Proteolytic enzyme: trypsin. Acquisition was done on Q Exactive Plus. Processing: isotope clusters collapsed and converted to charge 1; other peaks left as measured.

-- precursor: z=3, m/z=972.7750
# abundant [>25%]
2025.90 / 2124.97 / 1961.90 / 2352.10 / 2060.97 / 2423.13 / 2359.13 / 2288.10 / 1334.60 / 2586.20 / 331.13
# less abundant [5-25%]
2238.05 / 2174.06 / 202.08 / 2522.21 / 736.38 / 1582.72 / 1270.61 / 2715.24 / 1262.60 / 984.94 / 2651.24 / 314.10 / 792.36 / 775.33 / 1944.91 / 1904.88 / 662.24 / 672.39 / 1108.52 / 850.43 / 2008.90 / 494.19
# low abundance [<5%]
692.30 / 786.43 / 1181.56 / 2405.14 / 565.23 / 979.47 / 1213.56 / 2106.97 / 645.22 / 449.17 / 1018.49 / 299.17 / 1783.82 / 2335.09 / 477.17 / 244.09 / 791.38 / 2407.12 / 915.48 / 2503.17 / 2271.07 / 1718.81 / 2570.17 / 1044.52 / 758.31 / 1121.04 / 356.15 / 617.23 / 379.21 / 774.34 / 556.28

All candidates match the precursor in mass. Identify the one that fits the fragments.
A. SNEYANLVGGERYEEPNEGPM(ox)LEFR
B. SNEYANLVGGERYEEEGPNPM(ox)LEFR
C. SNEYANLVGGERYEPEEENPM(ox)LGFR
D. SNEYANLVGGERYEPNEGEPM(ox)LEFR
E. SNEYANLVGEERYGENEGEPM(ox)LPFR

SNEYANLVGGERYEPEEENPM(ox)LGFR, labeled C.

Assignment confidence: 99%
Labelled peaks: 2025.90 [y(17)]; 2124.97 [y(18)]; 1961.90 [y(17)-64]; 2352.10 [y(20)]; 2060.97 [y(18)-64]; 2423.13 [y(21)]; 2359.13 [y(21)-64]; 2288.10 [y(20)-64]; 1334.60 [y(11)]; 2586.20 [y(22)]; 331.13 [b(3)]; 2238.05 [y(19)]; 2174.06 [y(19)-64]; 202.08 [b(2)]; 2522.21 [y(22)-64]; 736.38 [y(6)]; 1582.72 [b(14)]; 1270.61 [y(11)-64]; 2715.24 [y(23)]; 984.94 [y(16)^2]; 2651.24 [y(23)-64]; 314.10 [b(3)-17]; 792.36 [b(7)]; 775.33 [b(7)-17]; 1904.88 [y(16)-64]; 662.24 [b(6)-17]; 672.39 [y(6)-64]; 1108.52 [y(9)]; 850.43 [y(7)]; 2008.90 [y(17)-17]; 494.19 [b(4)]; 786.43 [y(7)-64]; 2405.14 [y(21)-18]; 565.23 [b(5)]; 979.47 [y(8)]; 2106.97 [y(18)-18]; 299.17 [internal ANL]; 2335.09 [y(20)-17]; 477.17 [b(4)-17]; 244.09 [internal NE]; 915.48 [y(8)-64]; 1718.81 [y(14)-64]; 1044.52 [y(9)-64]; 356.15 [internal EPE]; 379.21 [y(3)]; 774.34 [b(7)-18]